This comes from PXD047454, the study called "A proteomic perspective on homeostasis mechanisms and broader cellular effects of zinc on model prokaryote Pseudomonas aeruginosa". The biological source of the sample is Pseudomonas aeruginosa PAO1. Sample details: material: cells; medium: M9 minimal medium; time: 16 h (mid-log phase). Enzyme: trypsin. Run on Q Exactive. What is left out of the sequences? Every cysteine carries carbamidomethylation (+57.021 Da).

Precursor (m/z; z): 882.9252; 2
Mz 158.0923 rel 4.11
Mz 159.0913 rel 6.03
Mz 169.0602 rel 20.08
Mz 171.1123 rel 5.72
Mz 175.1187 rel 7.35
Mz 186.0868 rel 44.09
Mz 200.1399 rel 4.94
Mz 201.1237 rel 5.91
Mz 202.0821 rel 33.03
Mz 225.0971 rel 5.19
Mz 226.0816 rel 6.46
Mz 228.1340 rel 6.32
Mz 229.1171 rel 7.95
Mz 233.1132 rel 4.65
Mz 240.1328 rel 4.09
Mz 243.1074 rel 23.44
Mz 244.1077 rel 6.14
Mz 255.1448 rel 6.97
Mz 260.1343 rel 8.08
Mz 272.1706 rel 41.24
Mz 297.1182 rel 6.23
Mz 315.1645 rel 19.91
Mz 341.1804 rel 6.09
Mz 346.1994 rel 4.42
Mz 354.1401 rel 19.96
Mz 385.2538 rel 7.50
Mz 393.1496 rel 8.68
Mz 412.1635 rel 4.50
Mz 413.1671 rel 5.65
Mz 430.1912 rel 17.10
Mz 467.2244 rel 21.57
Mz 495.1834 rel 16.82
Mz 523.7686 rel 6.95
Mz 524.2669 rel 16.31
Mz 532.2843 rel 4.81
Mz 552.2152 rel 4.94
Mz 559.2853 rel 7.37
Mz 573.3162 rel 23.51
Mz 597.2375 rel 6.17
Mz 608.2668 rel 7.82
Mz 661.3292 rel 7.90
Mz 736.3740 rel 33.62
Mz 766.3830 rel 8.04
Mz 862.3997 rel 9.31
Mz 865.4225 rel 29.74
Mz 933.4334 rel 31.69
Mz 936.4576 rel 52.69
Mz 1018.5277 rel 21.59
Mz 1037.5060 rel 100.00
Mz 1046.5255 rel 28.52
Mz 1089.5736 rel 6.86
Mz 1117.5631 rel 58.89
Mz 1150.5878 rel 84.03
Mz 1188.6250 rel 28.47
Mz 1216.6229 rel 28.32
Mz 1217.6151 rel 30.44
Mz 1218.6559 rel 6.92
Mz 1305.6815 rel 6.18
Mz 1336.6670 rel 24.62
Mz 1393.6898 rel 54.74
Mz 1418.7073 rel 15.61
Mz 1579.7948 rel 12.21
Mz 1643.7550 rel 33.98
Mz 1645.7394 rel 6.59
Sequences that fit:
#1 GQGQGWLTAEYGMLPR picked at isotope +1, good
Mods: none
Formula: C78H118N22O23S
Bond coverage: 13 of 15
Neutral mass: 1763.836 Da (M+1 peak)
Stretches of unproven order: G1-Q2, G12-M13
Fragment annotation: 175.12 = y1 +R, 272.17 = y2 +P, 385.25 = y3 +L, 573.32 = y5 +GM, 736.37 = y6 +Y, 865.42 = y7 +E, 936.46 = y8 +A, 1037.51 = y9 +T, 1150.59 = y10 +L, 1336.67 = y11 +W, 1393.69 = y12 +G, 186.09 = b2 +GQ, 243.11 = b3 +G, 255.14 = y2-NH3, 169.06 = b2-NH3, 225.10 = b3-H2O, 226.08 = b3-NH3, 354.14 = b4-NH3, 597.24 = b6-NH3, 158.09 = a2, 244.11 = int. GW, 159.09 = imm. W
Likely interfering peptide: RDFIESNALAVSNLDV (2+), giving 233.11 = y2, 532.28 = b4, 661.33 = b5, 862.40 = b7, 933.43 = b8, 1046.53 = b9, 1117.56 = b10, 1216.62 = b11